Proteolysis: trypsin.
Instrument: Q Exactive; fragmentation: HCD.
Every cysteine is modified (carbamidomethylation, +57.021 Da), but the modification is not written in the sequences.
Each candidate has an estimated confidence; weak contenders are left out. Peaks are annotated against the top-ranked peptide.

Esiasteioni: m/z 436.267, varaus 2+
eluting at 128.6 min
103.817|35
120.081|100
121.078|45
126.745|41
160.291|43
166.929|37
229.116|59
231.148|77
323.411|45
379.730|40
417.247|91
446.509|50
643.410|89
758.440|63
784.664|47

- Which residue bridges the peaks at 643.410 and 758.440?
  The gap amounts to 115.030; the matching residue is aspartate (D) at residue mass 115.027.

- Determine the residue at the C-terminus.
  Arginine, R.

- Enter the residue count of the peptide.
  It contains 7 residues.

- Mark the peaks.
  417.247 (y3), 643.410 (y5), 758.440 (y6), 379.730 (y6^2), 229.116 (b2)

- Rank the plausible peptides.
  {"LDLLIER": "strong"}

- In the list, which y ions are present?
  y3, y5 and y6.

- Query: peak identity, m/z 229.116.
  mz=229.116; ion=b2; description=the first 2 residues (LD), charge 1+

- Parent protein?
  Aminopeptidase (LOC112280639, A0A2K1KTQ4), residues 182 to 188 (not unique: other genes encoding it, 1).